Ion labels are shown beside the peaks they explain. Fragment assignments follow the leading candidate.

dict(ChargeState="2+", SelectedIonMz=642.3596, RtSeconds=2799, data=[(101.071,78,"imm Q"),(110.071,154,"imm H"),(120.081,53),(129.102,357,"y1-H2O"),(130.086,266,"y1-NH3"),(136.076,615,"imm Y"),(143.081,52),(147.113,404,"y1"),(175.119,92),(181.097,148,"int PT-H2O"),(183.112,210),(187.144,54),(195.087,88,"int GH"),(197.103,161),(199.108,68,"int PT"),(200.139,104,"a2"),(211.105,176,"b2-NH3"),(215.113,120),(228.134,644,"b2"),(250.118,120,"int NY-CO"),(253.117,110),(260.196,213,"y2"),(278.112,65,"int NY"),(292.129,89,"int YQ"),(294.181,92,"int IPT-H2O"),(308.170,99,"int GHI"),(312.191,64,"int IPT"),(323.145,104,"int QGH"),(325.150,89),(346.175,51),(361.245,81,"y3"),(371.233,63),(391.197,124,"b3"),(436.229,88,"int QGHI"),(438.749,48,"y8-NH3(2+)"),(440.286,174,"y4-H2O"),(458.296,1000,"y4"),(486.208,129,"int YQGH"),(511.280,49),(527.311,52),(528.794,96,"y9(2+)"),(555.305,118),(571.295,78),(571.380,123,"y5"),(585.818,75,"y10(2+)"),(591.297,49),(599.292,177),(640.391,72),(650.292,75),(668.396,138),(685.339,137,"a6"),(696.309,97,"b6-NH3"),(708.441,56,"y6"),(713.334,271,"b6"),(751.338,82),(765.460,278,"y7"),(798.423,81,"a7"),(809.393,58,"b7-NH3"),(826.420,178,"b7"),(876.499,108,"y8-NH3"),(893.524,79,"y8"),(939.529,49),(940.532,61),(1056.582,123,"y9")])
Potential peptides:
1. LNYQGHIPTLK (prob. 0.99)
Elemental formula: C59H94N16O16
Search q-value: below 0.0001

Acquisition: The analysed material came from Drosophila melanogaster. The digesting enzyme was trypsin. MS2 spectra: HCD, acquired on Q Exactive.